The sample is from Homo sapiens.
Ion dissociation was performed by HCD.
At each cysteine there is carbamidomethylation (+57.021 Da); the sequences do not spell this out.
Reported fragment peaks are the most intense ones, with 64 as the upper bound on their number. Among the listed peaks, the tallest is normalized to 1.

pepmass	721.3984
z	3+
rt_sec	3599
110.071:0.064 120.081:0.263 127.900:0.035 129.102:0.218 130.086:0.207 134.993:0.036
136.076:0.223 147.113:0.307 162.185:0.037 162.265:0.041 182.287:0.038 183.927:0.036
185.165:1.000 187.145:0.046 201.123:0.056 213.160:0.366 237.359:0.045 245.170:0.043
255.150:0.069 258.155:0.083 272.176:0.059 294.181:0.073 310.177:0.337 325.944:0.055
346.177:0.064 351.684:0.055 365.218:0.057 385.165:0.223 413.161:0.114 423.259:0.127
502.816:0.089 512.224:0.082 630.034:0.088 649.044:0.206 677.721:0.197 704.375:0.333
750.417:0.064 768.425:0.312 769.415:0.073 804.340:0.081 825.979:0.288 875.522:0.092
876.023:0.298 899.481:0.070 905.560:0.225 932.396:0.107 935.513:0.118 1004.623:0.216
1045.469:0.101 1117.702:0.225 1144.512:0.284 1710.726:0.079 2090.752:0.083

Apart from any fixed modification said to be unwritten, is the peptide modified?
Negative.

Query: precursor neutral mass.
Subtract 1.00728 from the m/z and multiply the result by 3: 2161.173 Da.

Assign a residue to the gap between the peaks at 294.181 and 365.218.
The gap amounts to 71.037; the matching residue is alanine (A) at residue mass 71.037.

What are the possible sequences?
MSGHVEYQILVVTRLAAFK (confident)

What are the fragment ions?
y1	147.11
y14^2	825.98
imm(F)	120.08
y8	905.56
y10	1117.70
imm(Y)	136.08
a4	385.17
y1-18	129.10
y9	1004.62
y1-17	130.09
y18^3	677.72
b4	413.16
b8	932.40
b9	1045.47
y15^2	875.52
y9^2	502.82
b5	512.22
b7	804.34
y2	294.18
b16^2	899.48
imm(H)	110.07
y3	365.22